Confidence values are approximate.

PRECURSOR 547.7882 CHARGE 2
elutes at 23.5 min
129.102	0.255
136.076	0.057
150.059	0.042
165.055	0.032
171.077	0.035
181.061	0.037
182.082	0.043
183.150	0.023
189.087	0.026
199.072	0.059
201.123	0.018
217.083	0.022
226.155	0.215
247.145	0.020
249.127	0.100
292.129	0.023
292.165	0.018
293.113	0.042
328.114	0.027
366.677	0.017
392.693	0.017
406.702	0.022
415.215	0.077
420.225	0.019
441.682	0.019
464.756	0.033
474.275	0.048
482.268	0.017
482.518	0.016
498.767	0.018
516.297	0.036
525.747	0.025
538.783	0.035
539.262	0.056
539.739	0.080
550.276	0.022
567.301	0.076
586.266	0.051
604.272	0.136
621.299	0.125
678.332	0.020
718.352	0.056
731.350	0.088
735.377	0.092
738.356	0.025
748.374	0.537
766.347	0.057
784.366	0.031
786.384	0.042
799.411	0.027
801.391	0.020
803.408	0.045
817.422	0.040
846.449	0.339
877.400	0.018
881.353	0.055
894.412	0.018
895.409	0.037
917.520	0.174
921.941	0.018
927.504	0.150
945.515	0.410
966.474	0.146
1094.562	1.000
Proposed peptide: KYQSNPKVM - high, 99%
Modifications: none
Chemical formula: C48H79N13O14S
Monoisotopic mass: 1093.5590 Da
Mass error: +2.6 ppm
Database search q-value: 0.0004
Measured neutral mass: 1093.562 Da
Peak assignments:
Imm-Y 136.076
y1 150.059
y2 249.127
b2 292.165
b7-NH3(2+) 415.215
b3 420.225
y4 474.275
parent-H2O(2+) 538.783
b5-NH3 604.272
b5 621.299
b6 718.352
y7-NH3 786.384
y7 803.408
b7 846.449
a8 917.520
b8-H2O 927.504
b8 945.515
y8 966.474
parent 1094.562

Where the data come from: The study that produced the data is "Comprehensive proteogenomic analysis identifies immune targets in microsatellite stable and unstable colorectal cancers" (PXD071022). Material from Homo sapiens was analysed. Sample details: material: primary tumor tissue (colon); clinical group: colorectal adenocarcinoma; extract: HLA class I peptides (W6/32 immunoprecipitation). A protease was not used on the sample before the peptides were measured. Tandem mass spectra were obtained on Orbitrap Ascend.